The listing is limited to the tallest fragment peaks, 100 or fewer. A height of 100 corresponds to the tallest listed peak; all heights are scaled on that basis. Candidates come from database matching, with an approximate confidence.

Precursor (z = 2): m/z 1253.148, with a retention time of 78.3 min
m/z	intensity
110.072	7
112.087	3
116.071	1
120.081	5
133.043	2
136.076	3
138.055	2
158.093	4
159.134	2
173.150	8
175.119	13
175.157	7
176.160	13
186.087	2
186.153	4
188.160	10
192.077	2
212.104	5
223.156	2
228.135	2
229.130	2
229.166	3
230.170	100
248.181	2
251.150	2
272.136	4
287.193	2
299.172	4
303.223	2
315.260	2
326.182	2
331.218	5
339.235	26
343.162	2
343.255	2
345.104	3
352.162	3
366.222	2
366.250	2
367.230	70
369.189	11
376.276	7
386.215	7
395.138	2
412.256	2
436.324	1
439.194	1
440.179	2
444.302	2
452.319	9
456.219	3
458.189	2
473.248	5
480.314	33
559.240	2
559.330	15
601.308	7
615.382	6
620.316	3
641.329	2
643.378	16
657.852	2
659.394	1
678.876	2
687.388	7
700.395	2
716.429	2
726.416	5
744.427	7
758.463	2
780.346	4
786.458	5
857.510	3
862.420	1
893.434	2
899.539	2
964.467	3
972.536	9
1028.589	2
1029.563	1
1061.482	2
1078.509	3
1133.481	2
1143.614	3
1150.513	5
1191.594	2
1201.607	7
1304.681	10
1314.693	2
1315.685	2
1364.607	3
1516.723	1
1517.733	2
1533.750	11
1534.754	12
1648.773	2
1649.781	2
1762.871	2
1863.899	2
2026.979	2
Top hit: (+229.16)-HLYTLDGGDIINALC(+57.02)FSPNR, 99%
Monoisotopic mass: 2504.2685 Da
Explained intensity: 73%
Backbone bonds with an ion: 17 of 19
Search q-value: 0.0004
From protein: Small ribosomal subunit protein RACK1 (Rack1, P68040)
Residues: 226-245
Observed mass: 2504.281 Da
Order not fixed by the main ion series: G8-D9, P18-N19
Fragment matches: 110.072 = H immonium, 112.087 = R-NH3 immonium, 120.081 = F immonium, 133.043 = C(cam) immonium, 136.076 = Y immonium, 158.093 = y1-NH3, 175.119 = y1, 186.087 = int NA, 212.104 = int PN, 228.135 = int IN, 230.170 = whole tag, 272.136 = y2-NH3, 299.172 = int INA, 339.235 = a1, 343.162 = int LDGG, 345.104 = int DGGD, 367.230 = b1, 369.189 = y3-NH3, 386.215 = y3, 395.138 = int C(+57.02)FS, 412.256 = int IINA, 452.319 = a2, 456.219 = y4-NH3, 473.248 = y4, 480.314 = b2, 615.382 = a3, 620.316 = y5, 643.378 = b3, 657.852 = b10++, 716.429 = a4, 726.416 = b4-H2O, 744.427 = b4, 780.346 = y6, 857.510 = b5, 893.434 = y7, 964.467 = y8, 972.536 = b6, 1029.563 = b7, 1061.482 = y9-NH3, 1078.509 = y9, 1191.594 = y10, 1201.607 = b9, 1304.681 = y11, 1314.693 = b10, 1315.685 = b10 isotope, 1516.723 = y14-NH3, 1517.733 = y14-NH3 isotope, 1533.750 = y14, 1534.754 = y14 isotope, 1648.773 = y15, 1649.781 = y15 isotope

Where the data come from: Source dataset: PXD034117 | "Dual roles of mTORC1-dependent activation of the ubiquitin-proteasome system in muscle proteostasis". Species of origin: Mus musculus. The protein sample was treated with trypsin for digestion. Run on Q Exactive HF.